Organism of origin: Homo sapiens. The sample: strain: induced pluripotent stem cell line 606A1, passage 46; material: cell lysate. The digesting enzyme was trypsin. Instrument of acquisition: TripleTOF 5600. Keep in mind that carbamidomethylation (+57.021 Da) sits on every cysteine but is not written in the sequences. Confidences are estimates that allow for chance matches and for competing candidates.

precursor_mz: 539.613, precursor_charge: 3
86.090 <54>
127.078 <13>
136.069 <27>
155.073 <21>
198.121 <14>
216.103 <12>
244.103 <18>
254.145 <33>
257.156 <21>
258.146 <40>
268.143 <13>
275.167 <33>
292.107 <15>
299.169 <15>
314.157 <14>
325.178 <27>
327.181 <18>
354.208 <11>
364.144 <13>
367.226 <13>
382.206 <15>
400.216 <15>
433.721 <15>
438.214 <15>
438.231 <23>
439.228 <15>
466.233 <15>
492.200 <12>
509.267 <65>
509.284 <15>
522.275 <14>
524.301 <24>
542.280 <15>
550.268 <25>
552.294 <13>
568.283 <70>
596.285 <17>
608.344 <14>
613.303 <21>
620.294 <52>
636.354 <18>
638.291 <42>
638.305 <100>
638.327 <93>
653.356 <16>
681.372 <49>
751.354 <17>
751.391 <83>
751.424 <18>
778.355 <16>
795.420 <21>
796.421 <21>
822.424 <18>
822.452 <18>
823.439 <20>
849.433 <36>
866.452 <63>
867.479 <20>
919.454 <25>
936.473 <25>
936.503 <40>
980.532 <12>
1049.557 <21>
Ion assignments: 275.167 = y2+ +QK, 438.231 = y3+ +Y, 509.267 = y4+ +A, 638.305 = y5+ +E, 751.391 = y6+ +L, 822.424 = y7+ +A, 936.473 = y8+ +N, 1049.557 = y9+ +I, 254.145 = b3+ +GPV, 325.178 = b4+ +A, 382.206 = b5+ +G, 568.283 = b6+ +W, 681.372 = b7+ +I, 795.420 = b8+ +N, 866.452 = b9+ +A, 257.156 = y2-H2O+, 258.146 = y2-NH3+, 620.294 = y5-H2O+, 919.454 = y8-NH3+, 638.327 = y11-NH3++, 550.268 = b6-H2O+, 849.433 = b9-NH3+, 354.208 = a5+, 299.169 = internal INA, 364.144 = internal EAY, 796.421 = b8+ 13C
What it could be:
- GPVAGWINALEAYQK (very strong)
Molecular formula: C75H113N19O21 | Calculated mass: 1615.8358 Da | Backbone bonds with an ion: 11 of 14 | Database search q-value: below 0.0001 | From protein: Cytosolic non-specific dipeptidase (CNDP2, Q96KP4) | Protein positions: 135-149 | Order not shown by the fragments: G1-V3, Q14-K15